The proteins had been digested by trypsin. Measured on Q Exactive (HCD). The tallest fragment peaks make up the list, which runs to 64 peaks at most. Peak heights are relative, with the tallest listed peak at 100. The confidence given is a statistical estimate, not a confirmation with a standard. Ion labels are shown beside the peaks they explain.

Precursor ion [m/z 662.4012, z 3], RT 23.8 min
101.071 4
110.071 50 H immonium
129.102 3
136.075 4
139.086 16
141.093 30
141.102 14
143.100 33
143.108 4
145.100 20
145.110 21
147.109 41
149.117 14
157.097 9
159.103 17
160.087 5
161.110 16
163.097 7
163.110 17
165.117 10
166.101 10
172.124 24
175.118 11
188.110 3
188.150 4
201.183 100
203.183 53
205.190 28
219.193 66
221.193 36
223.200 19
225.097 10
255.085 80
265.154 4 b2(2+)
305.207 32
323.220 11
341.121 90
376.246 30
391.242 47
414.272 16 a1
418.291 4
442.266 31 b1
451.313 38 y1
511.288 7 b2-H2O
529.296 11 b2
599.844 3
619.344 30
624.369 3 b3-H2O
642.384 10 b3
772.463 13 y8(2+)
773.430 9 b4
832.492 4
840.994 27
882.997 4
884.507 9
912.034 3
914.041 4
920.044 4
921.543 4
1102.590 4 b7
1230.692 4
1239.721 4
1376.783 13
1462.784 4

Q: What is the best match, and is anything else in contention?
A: [iTRAQ8plex]-HSIMSELK[iTRAQ8plex]K[iTRAQ8plex]
Posterior probability: 0.99

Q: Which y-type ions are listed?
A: y1 and y8.

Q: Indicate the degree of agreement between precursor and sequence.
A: Theory gives m/z 662.4042; the error is then -4.5 ppm.